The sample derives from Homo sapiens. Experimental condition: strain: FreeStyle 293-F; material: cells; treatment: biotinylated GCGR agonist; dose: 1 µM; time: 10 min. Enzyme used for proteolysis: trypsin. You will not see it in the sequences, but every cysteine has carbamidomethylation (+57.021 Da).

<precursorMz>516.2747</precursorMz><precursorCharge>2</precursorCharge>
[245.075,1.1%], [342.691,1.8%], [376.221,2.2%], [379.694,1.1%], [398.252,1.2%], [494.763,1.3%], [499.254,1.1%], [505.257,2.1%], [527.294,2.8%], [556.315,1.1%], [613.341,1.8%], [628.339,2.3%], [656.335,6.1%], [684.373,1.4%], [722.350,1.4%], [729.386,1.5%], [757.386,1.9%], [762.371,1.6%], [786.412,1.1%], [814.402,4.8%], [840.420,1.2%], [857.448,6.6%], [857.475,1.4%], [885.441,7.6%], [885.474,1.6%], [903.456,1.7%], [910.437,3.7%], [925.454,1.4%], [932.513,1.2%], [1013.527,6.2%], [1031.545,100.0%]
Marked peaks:
376.221 → y4
398.252 → b3
505.257 → y5
527.294 → b4
628.339 → a5
656.335 → b5
729.386 → a6
757.386 → b6
762.371 → y7
786.412 → a7
814.402 → b7
857.448 → y8-H2O
885.441 → b8
1031.545 → precursor
Rank 1: RLQEETGAK (99%)
PTMs: none | Chemical formula: C42H74N14O16 | Calculated mass: 1030.5407 Da | Error: -5.7 ppm | Matched intensity: 82% | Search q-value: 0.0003 | Neutral mass: 1030.535 Da | Order taken from the database: R1-L2